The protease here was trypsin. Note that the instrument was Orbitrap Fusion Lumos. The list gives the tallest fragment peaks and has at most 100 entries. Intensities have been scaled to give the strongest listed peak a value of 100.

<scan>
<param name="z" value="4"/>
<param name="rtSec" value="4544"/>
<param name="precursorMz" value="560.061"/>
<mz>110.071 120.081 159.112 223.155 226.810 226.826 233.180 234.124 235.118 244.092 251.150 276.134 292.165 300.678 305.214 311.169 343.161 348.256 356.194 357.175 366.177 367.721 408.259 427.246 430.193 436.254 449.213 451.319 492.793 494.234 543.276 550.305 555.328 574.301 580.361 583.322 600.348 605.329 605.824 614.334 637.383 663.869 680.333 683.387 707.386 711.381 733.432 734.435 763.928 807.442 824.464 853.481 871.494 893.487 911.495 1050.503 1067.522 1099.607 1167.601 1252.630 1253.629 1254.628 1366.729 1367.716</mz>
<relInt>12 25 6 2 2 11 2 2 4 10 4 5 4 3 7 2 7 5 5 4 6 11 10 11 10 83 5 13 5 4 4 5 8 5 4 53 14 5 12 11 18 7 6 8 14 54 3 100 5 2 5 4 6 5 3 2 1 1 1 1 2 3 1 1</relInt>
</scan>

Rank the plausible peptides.
(+304.21)-MFQLSVQDIHPGEK(+304.21)
Match confidence: near certain
Other contenders: n/a

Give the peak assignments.
- 451.32: y1+
- 580.36: y2+
- 637.38: y3+
- 734.44: y4+
- 367.72: y4++
- 871.49: y5+
- 492.79: y6++
- 1099.61: y7+
- 550.31: y7++
- 614.33: y8++
- 663.87: y9++
- 707.39: y10++
- 763.93: y11++
- 436.25: b1+
- 583.32: b2+
- 711.38: b3+
- 824.46: b4+
- 911.50: b5+
- 1366.73: b9+
- 853.48: y5-H2O+
- 427.25: y5-H2O++
- 605.33: y8-H2O++
- 605.82: y8-NH3++
- 807.44: b4-NH3+
- 893.49: b5-H2O+
- 408.26: a1+
- 555.33: a2+
- 683.39: a3+
- 223.16: int. IH-CO
- 235.12: int. HP
- 244.09: int. QD
- 251.15: int. IH
- 276.13: int. FQ
- 343.16: int. VQD
- 357.18: int. QDI
- 366.18: int. DIH
- 430.19: int. SVQD
- 494.23: int. QDIH
- 110.07: imm(H)
- 120.08: imm(F)
- 305.21: intact tag

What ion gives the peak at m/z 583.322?
m/z: 583.322 | Ion: b2+ | Description: the first 2 residues (MF), charge 1+

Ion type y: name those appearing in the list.
y1, y2, y3, y4, y5, y6, y7, y8, y9, y10 and y11.

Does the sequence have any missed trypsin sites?
Count: 0.

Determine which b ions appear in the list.
b1, b2, b3, b4, b5 and b9.